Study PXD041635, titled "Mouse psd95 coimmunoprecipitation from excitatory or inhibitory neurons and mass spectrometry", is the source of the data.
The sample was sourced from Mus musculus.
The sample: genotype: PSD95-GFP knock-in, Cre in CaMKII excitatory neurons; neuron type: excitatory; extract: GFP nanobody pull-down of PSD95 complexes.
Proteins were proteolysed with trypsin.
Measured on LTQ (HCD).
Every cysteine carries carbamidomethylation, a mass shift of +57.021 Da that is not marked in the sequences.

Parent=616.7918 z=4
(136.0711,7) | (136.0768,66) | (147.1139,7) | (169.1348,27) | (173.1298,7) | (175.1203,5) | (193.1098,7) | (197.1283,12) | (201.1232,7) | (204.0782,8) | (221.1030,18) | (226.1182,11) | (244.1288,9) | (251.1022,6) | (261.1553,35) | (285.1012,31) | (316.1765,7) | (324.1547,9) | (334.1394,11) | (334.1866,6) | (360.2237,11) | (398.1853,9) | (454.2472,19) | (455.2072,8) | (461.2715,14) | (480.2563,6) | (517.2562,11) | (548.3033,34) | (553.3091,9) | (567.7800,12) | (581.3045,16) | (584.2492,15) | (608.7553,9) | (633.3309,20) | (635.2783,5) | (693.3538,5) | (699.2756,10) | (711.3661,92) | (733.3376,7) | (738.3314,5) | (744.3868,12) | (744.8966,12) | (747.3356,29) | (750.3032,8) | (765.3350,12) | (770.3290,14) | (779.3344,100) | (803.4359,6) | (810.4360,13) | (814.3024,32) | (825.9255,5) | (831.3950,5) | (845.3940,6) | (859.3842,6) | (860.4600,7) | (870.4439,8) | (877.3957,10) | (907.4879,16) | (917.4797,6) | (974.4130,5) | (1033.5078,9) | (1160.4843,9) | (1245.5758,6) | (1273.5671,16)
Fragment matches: 147.1139 -> y1 +K, 261.1553 -> y2 +N, 360.2237 -> y3 +V, 461.2715 -> y4 +T, 548.3033 -> y5 +S, 711.3661 -> y6 +Y, 810.4360 -> y7 +V, 907.4879 -> y8 +P, 454.2472 -> y8++, 825.9255 -> y14++, 285.1012 -> b2 +HM(ox), 398.1853 -> b3 +L, 455.2072 -> b4 +G, 584.2492 -> b5 +E, 699.2756 -> b6 +D, 814.3024 -> b7 +D, 779.3344 -> b13++, 877.3957 -> b15++ +PV, 244.1288 -> y2-NH3, 693.3538 -> y6-H2O, 221.1030 -> b2-CH4SO, 334.1866 -> b3-CH4SO, 635.2783 -> b6-CH4SO, 750.3032 -> b7-CH4SO, 608.7553 -> b10-H2O++, 770.3290 -> b13-H2O++, 169.1348 -> int(PV-CO), 173.1298 -> int(TV-CO), 197.1283 -> int(PV), 201.1232 -> int(TV), 251.1022 -> int(YS), 324.1547 -> int(PPE), 480.2563 -> int(RPPE), 136.0768 -> immonium Y
Interpretation: HM(ox)LGEDDYTRPPEPVYSTVNK, confident
Modifications: oxidation on M2; Formula: C107H162N28O37S; Theoretical neutral mass: 2463.1376 Da; Precursor error: +0.2 ppm; Matched intensity: 70%; Bonds covered: 14 of 20; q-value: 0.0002; Stretches of unproven order: H1-M2, Y8-E13